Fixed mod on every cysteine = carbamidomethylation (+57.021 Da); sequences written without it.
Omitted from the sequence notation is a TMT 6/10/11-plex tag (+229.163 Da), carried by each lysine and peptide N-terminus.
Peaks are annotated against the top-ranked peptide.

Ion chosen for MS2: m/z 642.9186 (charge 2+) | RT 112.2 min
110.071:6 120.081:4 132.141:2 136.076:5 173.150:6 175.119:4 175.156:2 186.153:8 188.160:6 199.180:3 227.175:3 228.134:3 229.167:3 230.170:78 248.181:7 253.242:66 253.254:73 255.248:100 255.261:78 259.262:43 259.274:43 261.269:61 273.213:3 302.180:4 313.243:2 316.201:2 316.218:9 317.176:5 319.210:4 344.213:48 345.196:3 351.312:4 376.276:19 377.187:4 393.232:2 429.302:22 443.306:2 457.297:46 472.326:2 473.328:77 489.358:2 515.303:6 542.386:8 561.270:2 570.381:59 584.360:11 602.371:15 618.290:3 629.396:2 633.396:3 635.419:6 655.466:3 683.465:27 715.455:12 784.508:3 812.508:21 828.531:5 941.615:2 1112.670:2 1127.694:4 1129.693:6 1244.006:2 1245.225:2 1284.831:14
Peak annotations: 376.276 = y1 +K, 473.328 = y2 +P, 602.371 = y3 +E, 715.455 = y4 +I, 828.531 = y5 +L, 941.615 = y6 +L, 344.213 = b1 +N, 457.297 = b2 +L, 570.381 = b3 +L, 683.465 = b4 +I, 812.508 = b5 +E, 584.360 = y3-H2O, 316.218 = a1, 429.302 = a2, 542.386 = a3, 655.466 = a4, 784.508 = a5, 1284.831 = precursor, 230.170 = intact tag
First choice: NLLIEPK
P(correct): 0.99
Other candidates: none in contention
Modifications: only the fixed ones; Calculated monoisotopic mass: 1283.8219 Da; Precursor error: +0.6 ppm; Intensity explained: 44%; Backbone bonds with an ion: 6 of 6; Source protein: Glutathione S-transferase (MGAL_10B053610, A0A8B6ELX0); Residues: 117-123; Organism: Mytilus galloprovincialis; Order taken from the database: none

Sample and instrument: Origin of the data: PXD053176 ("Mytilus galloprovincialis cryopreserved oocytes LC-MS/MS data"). Sample: Mytilus galloprovincialis. The digestion used trypsin. The data come from LTQ Orbitrap Elite.